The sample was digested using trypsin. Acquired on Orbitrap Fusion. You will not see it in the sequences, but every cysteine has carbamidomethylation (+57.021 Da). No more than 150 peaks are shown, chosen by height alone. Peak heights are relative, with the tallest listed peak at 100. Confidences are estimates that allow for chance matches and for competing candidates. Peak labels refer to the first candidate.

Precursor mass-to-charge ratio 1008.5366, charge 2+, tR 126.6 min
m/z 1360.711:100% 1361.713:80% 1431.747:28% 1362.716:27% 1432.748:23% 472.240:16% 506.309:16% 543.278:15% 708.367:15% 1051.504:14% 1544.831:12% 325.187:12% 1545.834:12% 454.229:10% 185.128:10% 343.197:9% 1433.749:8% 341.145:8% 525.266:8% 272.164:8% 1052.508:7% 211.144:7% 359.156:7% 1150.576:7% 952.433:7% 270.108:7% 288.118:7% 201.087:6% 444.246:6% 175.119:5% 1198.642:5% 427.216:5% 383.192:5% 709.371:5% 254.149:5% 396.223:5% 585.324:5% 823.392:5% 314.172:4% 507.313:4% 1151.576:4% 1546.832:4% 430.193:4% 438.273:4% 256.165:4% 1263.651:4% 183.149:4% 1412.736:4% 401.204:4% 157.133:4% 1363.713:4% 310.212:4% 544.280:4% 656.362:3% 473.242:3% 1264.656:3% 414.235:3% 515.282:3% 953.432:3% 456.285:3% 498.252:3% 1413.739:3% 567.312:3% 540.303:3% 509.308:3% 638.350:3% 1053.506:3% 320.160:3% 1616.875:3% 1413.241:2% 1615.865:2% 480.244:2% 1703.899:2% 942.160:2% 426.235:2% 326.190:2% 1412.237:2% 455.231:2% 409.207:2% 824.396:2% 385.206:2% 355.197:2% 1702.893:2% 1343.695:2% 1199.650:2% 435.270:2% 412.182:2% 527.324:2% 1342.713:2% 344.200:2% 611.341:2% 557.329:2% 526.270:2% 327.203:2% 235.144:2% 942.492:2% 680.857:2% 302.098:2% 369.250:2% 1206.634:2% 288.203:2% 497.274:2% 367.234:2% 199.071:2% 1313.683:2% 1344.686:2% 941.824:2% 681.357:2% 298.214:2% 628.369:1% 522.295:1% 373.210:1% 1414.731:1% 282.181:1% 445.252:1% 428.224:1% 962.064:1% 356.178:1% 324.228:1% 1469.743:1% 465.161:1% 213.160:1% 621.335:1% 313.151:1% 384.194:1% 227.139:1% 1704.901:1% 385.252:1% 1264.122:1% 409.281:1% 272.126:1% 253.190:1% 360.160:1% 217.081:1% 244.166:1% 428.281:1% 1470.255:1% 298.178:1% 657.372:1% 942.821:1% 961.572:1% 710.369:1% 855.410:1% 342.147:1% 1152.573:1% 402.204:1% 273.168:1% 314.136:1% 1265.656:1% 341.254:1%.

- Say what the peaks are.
  175.119 y_1 +R; 288.203 y_2 +L; 435.270 y_3 +F; 506.309 y_4 +A; 621.335 y_5 +D; 708.367 y_6 +S; 823.392 y_7 +D; 952.433 y_8 +E; 1051.504 y_9 +V; 1150.576 y_10 +V; 1263.651 y_11 +L; 1360.711 y_12 +P; 680.857 y_12++; 1431.747 y_13 +A; 1544.831 y_14 +L; 1615.865 y_15 +A; 1702.893 y_16 +S; 185.128 b_2 +IA; 314.172 b_3 +E; 401.204 b_4 +S; 472.240 b_5 +A; 585.324 b_6 +L; 656.362 b_7 +A; 1343.695 y_12-NH3; 383.192 b_4-H2O; 454.229 b_5-H2O; 567.312 b_6-H2O; 638.350 b_7-H2O; 157.133 a_2; 373.210 a_4; 444.246 a_5; 557.329 a_6; 628.369 a_7; 183.149 internal PL-CO; 199.071 internal ES-H2O; 201.087 internal AE; 211.144 internal PL; 213.160 internal LV; 217.081 internal ES; 256.165 internal ALA; 270.108 internal AES-H2O; 282.181 internal LAP; 288.118 internal AES; 310.212 internal PLV; 343.197 internal SALA; 359.156 internal AESA; 409.281 internal PLVV; 344.200 internal SALA iso1; 360.160 internal AESA iso1; 384.194 b_4-H2O iso1; 402.204 b_4 iso1; 445.252 a_5 iso1; 455.231 b_5-H2O iso1; 473.242 b_5 iso1; 507.313 y_4 iso1; 681.357 y_12++ iso1; 709.371 y_6 iso1; 710.369 y_6 iso2; 824.396 y_7 iso1; 953.432 y_8 iso1; 1052.508 y_9 iso1; 1053.506 y_9 iso2; 1151.576 y_10 iso1; 1152.573 y_10 iso2; 1264.656 y_11 iso1; 1265.656 y_11 iso2; 1361.713 y_12 iso1; 1362.716 y_12 iso2; 1363.713 y_12 iso3; 1432.748 y_13 iso1; 1433.749 y_13 iso2; 1545.834 y_14 iso1; 1546.832 y_14 iso2; 1616.875 y_15 iso1; 1703.899 y_16 iso1; 1704.901 y_16 iso2

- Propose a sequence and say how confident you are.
  IAESALAPLVVEDSDAFLR
Probability correct: 99%

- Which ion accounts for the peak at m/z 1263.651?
  The annotation at m/z 1263.651 is y_11, which stands for the last 11 residues (LVVEDSDAFLR), charge 1+.